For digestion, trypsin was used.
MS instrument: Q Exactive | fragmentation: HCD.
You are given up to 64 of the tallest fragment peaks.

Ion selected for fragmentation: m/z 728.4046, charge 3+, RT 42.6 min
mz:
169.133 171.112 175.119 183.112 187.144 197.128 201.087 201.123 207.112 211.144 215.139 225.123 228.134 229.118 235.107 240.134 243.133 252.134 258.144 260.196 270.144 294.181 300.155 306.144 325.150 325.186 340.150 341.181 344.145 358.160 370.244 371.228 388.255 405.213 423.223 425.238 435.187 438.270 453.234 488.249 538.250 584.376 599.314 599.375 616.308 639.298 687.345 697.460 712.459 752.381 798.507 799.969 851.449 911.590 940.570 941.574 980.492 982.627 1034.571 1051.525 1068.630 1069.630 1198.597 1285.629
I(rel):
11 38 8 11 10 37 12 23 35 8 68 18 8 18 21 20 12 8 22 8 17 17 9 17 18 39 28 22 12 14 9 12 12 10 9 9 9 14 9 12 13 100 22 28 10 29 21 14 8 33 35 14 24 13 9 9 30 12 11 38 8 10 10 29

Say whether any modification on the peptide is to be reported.
None.

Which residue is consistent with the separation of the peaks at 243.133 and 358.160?
The spacing comes out at 115.027. That corresponds to aspartate (D), residue mass 115.027.

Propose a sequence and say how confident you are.
EIDLDPDKFQAITIPVQLK
Confidence in the match: 0.99

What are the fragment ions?
mz,ion
260.196,y2
388.255,y3
584.376,y5
697.460,y6
798.507,y7
911.590,y8
982.627,y9
243.133,b2
358.160,b3
370.244,y3-H2O
371.228,y3-NH3
225.123,b2-H2O
340.150,b3-H2O
453.234,b4-H2O
215.139,a2
325.186,PVQ internal
341.181,PDK internal
344.145,DLD internal
438.270,IPVQ internal
488.249,PDKF internal
616.308,PDKFQ internal
687.345,PDKFQA internal

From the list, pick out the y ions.
y2, y3, y5, y6, y7, y8 and y9.

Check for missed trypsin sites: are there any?
Cleavage was missed after K8, for a total of 1.

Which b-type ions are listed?
b2 and b3.

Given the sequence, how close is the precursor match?
The error is +1.6 ppm, given a calculated m/z of 728.4035.